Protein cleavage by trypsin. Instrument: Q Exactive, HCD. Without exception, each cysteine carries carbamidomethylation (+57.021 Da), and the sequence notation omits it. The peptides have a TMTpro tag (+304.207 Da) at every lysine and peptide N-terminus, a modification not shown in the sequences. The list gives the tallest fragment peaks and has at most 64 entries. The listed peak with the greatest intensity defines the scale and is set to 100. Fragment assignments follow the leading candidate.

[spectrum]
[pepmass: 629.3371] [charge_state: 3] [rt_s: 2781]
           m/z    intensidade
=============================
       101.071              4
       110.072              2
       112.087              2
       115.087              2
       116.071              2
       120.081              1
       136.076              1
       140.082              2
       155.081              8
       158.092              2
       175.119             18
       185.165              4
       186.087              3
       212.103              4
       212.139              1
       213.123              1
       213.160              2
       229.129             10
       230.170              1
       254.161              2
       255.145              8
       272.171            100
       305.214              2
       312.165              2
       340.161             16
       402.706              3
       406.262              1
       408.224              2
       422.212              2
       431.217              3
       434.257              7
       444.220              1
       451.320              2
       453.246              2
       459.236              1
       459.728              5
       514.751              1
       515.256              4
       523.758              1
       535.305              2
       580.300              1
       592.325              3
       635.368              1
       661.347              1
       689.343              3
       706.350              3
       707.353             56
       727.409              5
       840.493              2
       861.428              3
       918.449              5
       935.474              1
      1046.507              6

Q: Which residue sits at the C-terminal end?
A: Arginine (R).

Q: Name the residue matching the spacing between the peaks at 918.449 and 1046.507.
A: Observed 128.058, residue mass 128.059, matched to glutamine (Q).

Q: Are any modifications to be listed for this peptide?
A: No, none.

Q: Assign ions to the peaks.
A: 175.119 -> y1 | 272.171 -> y2 | 444.220 -> y4 | 515.256 -> y5 | 727.409 -> y7 | 840.493 -> y8 | 434.257 -> b1 | 535.305 -> b2 | 592.325 -> b3 | 707.353 -> b4 | 861.428 -> b6 | 918.449 -> b7 | 1046.507 -> b8 | 158.092 -> y1-NH3 | 254.161 -> y2-H2O | 255.145 -> y2-NH3 | 689.343 -> b4-H2O | 406.262 -> a1 | 155.081 -> internal-PG | 185.165 -> internal-LV-CO | 186.087 -> internal-GQ | 212.103 -> internal-PGG | 213.160 -> internal-LV | 340.161 -> internal-PGGQ | 453.246 -> internal-PGGQL | 101.071 -> imm. Q | 112.087 -> imm. R-NH3 | 305.214 -> tag ion

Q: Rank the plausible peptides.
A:
  ETGDPGGQLVLAGDPR: 99%

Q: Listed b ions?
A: b1, b2, b3, b4, b6, b7 and b8.